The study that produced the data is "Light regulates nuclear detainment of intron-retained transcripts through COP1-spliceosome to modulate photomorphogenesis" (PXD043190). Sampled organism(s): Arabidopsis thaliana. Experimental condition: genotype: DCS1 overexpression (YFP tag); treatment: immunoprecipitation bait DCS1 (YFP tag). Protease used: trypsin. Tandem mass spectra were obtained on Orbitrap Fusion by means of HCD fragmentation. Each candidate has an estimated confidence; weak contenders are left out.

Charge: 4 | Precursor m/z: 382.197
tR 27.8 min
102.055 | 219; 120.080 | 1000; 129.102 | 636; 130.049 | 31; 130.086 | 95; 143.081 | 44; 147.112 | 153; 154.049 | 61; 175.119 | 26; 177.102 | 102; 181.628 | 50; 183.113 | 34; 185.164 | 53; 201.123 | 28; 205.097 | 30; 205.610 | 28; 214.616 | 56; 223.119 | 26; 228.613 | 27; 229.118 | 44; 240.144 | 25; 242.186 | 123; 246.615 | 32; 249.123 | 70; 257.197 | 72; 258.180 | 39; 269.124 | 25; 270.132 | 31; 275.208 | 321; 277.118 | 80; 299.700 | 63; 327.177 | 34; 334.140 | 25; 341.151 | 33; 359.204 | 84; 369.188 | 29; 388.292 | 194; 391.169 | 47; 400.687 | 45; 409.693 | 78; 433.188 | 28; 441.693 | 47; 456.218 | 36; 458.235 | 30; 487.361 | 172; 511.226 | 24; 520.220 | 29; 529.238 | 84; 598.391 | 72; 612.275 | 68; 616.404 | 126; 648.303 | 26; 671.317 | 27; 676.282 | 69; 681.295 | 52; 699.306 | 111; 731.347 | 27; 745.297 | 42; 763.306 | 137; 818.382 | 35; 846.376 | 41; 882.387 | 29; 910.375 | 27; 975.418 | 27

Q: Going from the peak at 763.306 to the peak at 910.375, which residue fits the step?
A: Taking the difference yields 147.069, in agreement with phenylalanine (F), residue mass 147.068.

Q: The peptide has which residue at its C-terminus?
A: Lysine, symbol K.

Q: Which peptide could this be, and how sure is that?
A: SM(+15.99)REEGGFEVIKK
Match confidence: 99%

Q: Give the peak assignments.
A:
120.08: imm(F)
129.10: y1-H2O
275.21: y2
102.06: imm(E)
388.29: y3
487.36: y4
147.11: y1
763.31: b7
616.40: y5
242.19: internal IK
699.31: b7-CH4SO
177.10: internal GF-CO
130.09: y1-NH3
277.12: internal FE
257.20: y2-H2O
598.39: y5-H2O
249.12: internal FE-CO
299.70: y5-H2O 2+
229.12: internal EV
745.30: b7-H2O
846.38: b8-CH4SO
258.18: y2-NH3
456.22: b4-CH4SO
327.18: b3-CH4SO
205.10: internal GF
520.22: b4
201.12: internal EV-CO
433.19: internal M(+15.99)RE
975.42: b9-CH4SO
910.38: b8
334.14: internal GFE

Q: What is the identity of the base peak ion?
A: The ion imm(F) gives the peak at m/z 120.080; it corresponds to the immonium ion of phenylalanine.

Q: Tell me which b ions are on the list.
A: b4, b7 and b8.